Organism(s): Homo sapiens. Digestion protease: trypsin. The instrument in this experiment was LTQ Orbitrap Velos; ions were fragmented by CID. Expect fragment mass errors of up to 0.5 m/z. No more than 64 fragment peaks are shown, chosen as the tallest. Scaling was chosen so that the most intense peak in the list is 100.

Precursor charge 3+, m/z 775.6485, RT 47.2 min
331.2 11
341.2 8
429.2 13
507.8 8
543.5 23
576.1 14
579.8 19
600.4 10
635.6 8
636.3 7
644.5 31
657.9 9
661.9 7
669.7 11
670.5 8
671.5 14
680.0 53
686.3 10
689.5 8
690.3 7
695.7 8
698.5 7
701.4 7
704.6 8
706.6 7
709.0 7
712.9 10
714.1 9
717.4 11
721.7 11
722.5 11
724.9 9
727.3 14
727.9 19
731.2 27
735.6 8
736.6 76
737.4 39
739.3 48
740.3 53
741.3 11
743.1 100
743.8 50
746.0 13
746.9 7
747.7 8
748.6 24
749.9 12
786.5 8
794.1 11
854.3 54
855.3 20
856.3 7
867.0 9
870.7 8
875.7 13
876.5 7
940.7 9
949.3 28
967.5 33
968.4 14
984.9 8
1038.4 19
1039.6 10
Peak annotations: [(739.3, "y5"), (854.3, "y6"), (967.5, "y7"), (1038.4, "y8"), (600.4, "b6"), (786.5, "b7"), (579.8, "b10^2"), (644.5, "b11^2"), (680.0, "b12^2"), (736.6, "b13^2"), (794.1, "b14^2"), (331.2, "y3-H2O"), (949.3, "y7-H2O"), (855.3, "y6 M+1"), (968.4, "y7 M+1")]
Ranking: {"GRAEGEWEDQEALDY(+79.97)FSDK": "70%", "GRAEGEWEDQEALDYFS(+79.97)DK": "20%"}
Too few site-determining ions to place the modification firmly.
Protein: Bcl-2-associated transcription factor 1 (BCLAF1, Q9NYF8) | Location: 369-387 | Precursor neutral mass: 2323.924 Da